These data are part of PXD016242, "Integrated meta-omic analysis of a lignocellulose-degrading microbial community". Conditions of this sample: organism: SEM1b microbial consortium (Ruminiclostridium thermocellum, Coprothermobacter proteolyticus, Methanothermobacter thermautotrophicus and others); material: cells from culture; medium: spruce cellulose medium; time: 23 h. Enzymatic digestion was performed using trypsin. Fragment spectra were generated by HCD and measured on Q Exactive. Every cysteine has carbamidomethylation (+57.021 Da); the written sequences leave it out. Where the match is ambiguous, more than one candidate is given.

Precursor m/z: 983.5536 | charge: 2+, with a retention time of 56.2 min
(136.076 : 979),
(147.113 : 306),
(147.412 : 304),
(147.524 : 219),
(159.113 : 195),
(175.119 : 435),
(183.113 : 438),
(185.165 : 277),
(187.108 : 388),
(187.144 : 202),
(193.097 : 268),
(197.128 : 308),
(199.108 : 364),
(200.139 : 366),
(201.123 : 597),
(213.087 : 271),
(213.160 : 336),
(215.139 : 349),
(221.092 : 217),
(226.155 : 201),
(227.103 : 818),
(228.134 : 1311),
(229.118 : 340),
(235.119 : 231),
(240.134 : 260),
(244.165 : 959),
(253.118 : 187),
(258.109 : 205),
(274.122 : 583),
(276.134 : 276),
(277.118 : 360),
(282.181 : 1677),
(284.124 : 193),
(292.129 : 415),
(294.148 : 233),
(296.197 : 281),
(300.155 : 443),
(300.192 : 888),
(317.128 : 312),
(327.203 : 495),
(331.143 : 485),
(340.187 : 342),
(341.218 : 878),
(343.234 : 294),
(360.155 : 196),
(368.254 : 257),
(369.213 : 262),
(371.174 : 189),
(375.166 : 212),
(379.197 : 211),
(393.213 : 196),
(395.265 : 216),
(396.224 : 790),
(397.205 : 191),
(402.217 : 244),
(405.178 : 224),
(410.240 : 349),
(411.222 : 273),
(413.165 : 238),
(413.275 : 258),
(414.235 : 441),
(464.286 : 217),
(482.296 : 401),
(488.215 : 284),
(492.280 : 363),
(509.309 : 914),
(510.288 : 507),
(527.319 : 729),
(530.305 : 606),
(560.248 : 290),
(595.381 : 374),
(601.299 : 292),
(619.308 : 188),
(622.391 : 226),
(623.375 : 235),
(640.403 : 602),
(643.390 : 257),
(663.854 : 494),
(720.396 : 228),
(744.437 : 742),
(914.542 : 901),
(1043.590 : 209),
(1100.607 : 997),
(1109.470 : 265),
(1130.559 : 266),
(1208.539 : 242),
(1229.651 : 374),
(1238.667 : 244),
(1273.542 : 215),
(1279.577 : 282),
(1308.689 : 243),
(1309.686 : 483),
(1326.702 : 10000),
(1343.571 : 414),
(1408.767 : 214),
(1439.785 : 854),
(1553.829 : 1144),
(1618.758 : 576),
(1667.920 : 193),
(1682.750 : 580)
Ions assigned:
175.119,y1+ +R
530.305,y5+
643.390,y6+ +L
744.437,y7+ +T
914.542,y9+ +GI
1043.590,y10+ +E
1100.607,y11+ +G
1229.651,y12+ +E
1326.702,y13+ +P
663.854,y13++
1439.785,y14+ +L
720.396,y14++
1553.829,y15+ +N
201.123,b2+ +LS
300.192,b3+ +V
413.275,b4+ +L
527.319,b5+ +N
640.403,b6+ +L
1308.689,y13-H2O+
1309.686,y13-NH3+
183.113,b2-H2O+
282.181,b3-H2O+
395.265,b4-H2O+
509.309,b5-H2O+
510.288,b5-NH3+
622.391,b6-H2O+
623.375,b6-NH3+
159.113,internal SV-CO
185.165,internal VL-CO
187.108,internal SV
187.144,internal IT-CO
197.128,internal IT-H2O
199.108,internal PE-CO
200.139,internal LN-CO
213.160,internal VL
215.139,internal IT
227.103,internal PE
228.134,internal LN
284.124,internal PEG
300.155,internal EGI
327.203,internal VLN
340.187,internal LPE
341.218,internal LNL
397.205,internal LPEG
413.165,internal PEGE
414.235,internal SVLN
Leading candidate: LSVLNLPEGEGITLGNALR, almost certain
Modified residues: none
Calculated monoisotopic mass: 1965.0895 Da
Mass error: +1.6 ppm
Intensity explained: 66%
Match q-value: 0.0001
Organism: Coprothermobacter proteolyticus
Neutral mass: 1965.093 Da